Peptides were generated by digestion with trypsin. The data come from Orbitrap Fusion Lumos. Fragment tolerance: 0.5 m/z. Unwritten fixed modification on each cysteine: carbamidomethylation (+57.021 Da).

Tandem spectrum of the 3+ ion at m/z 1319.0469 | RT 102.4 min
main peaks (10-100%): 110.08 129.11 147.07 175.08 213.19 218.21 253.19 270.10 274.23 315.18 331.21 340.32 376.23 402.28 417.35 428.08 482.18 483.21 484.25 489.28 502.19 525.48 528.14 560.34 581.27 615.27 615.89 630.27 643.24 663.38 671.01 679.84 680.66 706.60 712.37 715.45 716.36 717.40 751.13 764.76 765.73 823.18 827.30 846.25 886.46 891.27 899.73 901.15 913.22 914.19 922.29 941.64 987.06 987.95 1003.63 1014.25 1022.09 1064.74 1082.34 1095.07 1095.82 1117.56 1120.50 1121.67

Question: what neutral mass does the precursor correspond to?
Applying (m/z − 1.00728) × 3 yields 3954.119 Da.

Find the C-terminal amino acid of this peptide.
Lysine, symbol K.

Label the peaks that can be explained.
imm(H) 110.08, y1-H2O 129.11, y1 147.07, y2 218.21, b2 270.10, y3 331.21, y4 402.28, b4 482.18, y10++ 502.19, b10++ 525.48, b5 581.27, y12++ 615.27, y6 630.27, b13++ or y13++ 679.84, y7 717.40, b17++ 886.46, b18++ 922.29, y10 1003.63, b21++ 1095.07, b11 1120.50

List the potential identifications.
LRPDVIVNAAAHTAVDKAESEPELAQLLNATSVEAIAK
Probability correct: 98%